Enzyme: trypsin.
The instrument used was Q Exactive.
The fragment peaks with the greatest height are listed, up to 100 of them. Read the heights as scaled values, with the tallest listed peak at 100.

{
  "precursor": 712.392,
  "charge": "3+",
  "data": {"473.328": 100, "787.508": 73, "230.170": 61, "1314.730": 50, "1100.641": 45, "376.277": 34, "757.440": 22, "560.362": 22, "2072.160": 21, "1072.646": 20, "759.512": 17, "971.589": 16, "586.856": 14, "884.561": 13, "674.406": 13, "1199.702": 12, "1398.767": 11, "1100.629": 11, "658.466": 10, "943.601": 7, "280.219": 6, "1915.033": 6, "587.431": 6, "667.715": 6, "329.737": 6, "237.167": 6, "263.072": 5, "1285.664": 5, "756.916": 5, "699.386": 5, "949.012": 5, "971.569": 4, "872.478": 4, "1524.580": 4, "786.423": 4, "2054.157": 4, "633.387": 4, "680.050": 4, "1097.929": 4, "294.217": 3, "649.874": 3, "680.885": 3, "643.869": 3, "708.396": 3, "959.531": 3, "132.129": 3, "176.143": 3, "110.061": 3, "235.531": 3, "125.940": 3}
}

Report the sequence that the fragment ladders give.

A precursor at m/z 712.392 with charge 3+ means a neutral mass of 2134.154 Da.

With water plus a proton (19.018) as the starting point, the y ladder from the C-terminus reads:
y1 376.277: +357.259 = K(+229.16)
y2 473.328: +97.051 = P
y3 560.362: +87.034 = S
y4 674.406: +114.044 = N
From the last y ion to the intact peptide (MH+): 1460.76 = residues left unassigned

b ladder, read from the N-terminal end, beginning with a proton (1.007):
b1 587.431: +586.424 = K(+229.16) with the terminal +229.16
b2 658.466: +71.035 = A
b3 787.508: +129.042 = E
b4 884.561: +97.053 = P
b5 971.589: +87.028 = S
b6 1100.641: +129.052 = E
b7 1199.702: +99.061 = V
b8 1314.730: +115.028 = D

The complement of y 674.406 lies 147.03 from b 1314.730: M(+15.99)

The match is [+229.1629]-K[+229.1629]AEPSEVDM[+15.9949]NSPK[+229.1629] (calculated mass 2134.155 Da).

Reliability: confident, 99%
Fragment annotation: y1 376.277, y2 473.328, y2^2 237.167, y3 560.362, y4 674.406, b1 587.431, b1^2 294.217, b2 658.466, b2^2 329.737, b3 787.508, b4 884.561, b5 971.589, b6 1100.641, b7 1199.702, b8 1314.730, y5-CH4SO 757.440, a3 759.512, a5 943.601, a6 1072.646, DM[+15.9949] internal 263.072, intact tag 230.170